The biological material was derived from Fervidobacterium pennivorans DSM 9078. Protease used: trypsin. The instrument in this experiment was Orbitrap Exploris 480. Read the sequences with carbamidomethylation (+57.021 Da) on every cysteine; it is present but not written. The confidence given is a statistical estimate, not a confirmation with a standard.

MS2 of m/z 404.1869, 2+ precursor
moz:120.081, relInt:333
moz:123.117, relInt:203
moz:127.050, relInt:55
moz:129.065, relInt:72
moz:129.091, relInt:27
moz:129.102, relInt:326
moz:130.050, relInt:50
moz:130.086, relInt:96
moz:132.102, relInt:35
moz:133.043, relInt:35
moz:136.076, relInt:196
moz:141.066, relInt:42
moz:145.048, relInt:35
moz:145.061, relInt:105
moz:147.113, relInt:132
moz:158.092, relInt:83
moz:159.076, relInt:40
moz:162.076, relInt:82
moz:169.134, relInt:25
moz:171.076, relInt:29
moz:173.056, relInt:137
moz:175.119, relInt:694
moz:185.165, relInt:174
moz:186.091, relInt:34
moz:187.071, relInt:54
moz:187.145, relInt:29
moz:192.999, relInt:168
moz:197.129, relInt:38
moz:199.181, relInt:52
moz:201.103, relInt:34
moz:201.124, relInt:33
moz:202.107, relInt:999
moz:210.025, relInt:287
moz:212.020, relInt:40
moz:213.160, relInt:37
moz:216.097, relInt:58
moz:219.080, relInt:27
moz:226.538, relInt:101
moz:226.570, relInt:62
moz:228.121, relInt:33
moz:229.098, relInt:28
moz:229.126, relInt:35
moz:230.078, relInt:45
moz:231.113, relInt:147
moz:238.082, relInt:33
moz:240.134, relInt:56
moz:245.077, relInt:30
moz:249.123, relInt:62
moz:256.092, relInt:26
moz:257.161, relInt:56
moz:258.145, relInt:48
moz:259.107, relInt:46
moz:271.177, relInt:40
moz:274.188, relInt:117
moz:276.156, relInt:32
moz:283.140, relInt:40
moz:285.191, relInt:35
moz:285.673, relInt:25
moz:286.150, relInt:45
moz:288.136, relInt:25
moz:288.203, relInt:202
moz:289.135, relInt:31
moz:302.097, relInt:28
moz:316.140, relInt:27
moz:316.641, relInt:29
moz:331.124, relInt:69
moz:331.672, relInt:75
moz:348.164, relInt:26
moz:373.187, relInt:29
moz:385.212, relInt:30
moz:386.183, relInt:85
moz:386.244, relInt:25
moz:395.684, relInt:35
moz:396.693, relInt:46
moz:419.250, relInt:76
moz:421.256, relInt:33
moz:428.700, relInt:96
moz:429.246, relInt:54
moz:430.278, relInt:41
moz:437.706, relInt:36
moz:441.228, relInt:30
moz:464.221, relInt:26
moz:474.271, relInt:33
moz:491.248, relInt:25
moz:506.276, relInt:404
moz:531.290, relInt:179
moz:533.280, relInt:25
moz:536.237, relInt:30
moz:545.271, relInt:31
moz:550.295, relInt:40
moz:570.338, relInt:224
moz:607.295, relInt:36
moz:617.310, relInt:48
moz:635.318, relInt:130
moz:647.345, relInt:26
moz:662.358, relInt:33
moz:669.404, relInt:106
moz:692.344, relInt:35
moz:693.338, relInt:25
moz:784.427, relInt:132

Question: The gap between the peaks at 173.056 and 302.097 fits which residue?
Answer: The spacing of 129.041 matches glutamate (E), whose residue mass is 129.043.

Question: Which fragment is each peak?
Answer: [(145.06, "a2"), (158.09, "y1-NH3"), (173.06, "b2"), (175.12, "y1"), (271.18, "y2-NH3"), (288.20, "y2"), (302.10, "b3"), (506.28, "y4"), (617.31, "y5-H2O"), (635.32, "y5"), (692.34, "y6")]

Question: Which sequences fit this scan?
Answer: DGESMLR
Assignment confidence: confident

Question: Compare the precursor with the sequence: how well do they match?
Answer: The theoretical m/z is 404.1869, which gives an error of 0.0 ppm.

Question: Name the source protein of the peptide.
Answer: Diguanylate cyclase (GGDEF) domain-containing protein (Ferpe_0785, H9UBK9), residues 396 to 402.

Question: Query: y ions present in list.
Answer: y1, y2, y4, y5 and y6.